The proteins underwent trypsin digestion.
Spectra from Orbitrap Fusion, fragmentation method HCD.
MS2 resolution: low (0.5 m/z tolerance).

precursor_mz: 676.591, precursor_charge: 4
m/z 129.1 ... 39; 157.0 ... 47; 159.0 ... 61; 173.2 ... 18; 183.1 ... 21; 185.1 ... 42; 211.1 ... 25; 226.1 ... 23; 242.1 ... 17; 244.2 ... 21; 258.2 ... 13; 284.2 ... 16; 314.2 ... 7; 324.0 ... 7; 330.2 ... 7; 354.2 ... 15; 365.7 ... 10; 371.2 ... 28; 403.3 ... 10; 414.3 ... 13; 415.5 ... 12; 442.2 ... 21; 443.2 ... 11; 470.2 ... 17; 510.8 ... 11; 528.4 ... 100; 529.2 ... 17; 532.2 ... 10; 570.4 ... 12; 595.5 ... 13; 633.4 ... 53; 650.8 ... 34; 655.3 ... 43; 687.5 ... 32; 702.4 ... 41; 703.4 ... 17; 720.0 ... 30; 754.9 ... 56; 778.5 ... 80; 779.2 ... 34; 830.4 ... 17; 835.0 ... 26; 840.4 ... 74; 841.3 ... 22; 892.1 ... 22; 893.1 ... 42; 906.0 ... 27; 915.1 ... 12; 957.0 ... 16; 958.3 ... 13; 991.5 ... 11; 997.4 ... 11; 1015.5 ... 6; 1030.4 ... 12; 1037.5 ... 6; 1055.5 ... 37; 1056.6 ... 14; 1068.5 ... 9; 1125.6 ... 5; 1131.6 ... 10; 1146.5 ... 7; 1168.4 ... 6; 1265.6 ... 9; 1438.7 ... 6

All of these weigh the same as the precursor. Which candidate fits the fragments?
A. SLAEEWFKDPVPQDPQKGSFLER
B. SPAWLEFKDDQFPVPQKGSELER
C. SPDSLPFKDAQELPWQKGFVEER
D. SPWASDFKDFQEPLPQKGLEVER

The answer is D, SPWASDFKDFQEPLPQKGLEVER. How many b and y ions match? 3 for A, 9 for B, 4 for C and 28 for D.

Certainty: 99%
Peaks accounted for: 403.3 -> y3, 532.2 -> y4, 702.4 -> y6, 830.4 -> y7, 1055.5 -> y9, 528.4 -> y9(2+), 633.4 -> y11(2+), 893.1 -> y15(2+), 957.0 -> y16(2+), 1131.6 -> y19(2+), 754.9 -> y19(3+), 778.5 -> y20(3+), 840.4 -> y21(3+), 185.1 -> b2, 371.2 -> b3, 442.2 -> b4, 655.3 -> b11(2+), 1438.7 -> b12, 720.0 -> b12(2+), 1037.5 -> y9-H2O, 157.0 -> a2 or y1-H2O, 687.5 -> y17(3+) or b18(3+), 1030.4 -> y17(2+) or b18(2+), 159.0 -> immonium W, 703.4 -> y6+i, 1056.6 -> y9+i